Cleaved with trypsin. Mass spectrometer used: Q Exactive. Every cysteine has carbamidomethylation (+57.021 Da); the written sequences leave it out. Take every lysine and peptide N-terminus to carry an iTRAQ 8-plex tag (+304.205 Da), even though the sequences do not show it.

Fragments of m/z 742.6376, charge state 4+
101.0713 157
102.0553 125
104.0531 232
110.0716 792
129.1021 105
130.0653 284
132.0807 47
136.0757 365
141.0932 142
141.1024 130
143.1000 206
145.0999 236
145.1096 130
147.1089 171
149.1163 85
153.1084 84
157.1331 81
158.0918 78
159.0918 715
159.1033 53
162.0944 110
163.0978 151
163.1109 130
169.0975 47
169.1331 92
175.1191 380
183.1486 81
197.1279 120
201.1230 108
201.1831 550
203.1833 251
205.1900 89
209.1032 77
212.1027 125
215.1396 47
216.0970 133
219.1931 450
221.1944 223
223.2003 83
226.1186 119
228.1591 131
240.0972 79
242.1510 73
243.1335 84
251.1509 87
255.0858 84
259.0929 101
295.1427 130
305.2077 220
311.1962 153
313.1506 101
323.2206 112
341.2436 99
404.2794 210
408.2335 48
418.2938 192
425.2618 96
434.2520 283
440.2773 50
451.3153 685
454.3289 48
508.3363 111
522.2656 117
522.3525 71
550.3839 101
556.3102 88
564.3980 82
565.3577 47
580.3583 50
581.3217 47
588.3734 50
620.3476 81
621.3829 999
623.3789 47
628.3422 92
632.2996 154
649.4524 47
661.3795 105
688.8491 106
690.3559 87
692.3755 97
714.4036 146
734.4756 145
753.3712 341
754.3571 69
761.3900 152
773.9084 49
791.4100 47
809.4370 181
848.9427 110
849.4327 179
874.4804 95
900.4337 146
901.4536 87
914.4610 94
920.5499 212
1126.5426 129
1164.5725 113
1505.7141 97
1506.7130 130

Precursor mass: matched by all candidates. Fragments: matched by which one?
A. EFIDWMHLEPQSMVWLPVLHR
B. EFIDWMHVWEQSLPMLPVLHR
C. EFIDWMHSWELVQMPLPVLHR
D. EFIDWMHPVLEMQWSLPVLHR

EFIDWMHLEPQSMVWLPVLHR (A).

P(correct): 0.99
Peak identities:
- 175.1191: y(1)
- 425.2618: y(3)
- 621.3829: y(5)
- 311.1962: y(5)^2+
- 734.4756: y(6)
- 920.5499: y(7)
- 434.2520: b(1)
- 581.3217: b(2)
- 809.4370: b(4)
- 1126.5426: b(6)
- 632.2996: b(7)^2+
- 688.8491: b(8)^2+
- 1505.7141: b(9)
- 753.3712: b(9)^2+
- 158.0918: y(1)-17
- 408.2335: y(3)-17
- 791.4100: b(4)-18
- 900.4337: b(12)-18^2+
- 313.1506: int PQS
- 101.0713: immonium Q
- 102.0553: immonium E
- 104.0531: immonium M
- 110.0716: immonium H
- 159.0918: immonium W
- 1506.7130: b(9) isotope